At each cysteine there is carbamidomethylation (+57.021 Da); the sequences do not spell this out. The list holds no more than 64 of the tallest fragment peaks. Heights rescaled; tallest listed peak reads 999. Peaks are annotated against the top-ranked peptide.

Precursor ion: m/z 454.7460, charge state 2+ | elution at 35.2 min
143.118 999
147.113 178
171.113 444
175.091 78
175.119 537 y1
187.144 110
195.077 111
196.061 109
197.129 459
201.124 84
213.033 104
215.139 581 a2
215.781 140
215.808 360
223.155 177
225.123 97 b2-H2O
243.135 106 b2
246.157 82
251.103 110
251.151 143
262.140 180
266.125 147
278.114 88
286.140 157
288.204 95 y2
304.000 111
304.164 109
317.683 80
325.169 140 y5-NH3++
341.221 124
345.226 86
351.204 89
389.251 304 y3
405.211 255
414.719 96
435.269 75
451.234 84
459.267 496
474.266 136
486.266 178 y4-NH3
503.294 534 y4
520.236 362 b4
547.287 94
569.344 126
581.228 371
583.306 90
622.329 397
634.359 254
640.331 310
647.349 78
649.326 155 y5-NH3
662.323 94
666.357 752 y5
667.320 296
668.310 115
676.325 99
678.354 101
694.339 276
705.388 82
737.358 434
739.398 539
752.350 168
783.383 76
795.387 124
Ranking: {"EIYNTIR": 0.50, "ELYNTIR": 0.50}
Precursor neutral mass: 907.477 Da

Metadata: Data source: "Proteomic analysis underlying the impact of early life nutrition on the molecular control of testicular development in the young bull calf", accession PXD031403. The sample was prepared from Bos taurus. Experimental condition: material: testes parenchyma. Proteins were cut into peptides with trypsin. Acquisition details: instrument Q Exactive, fragmentation HCD.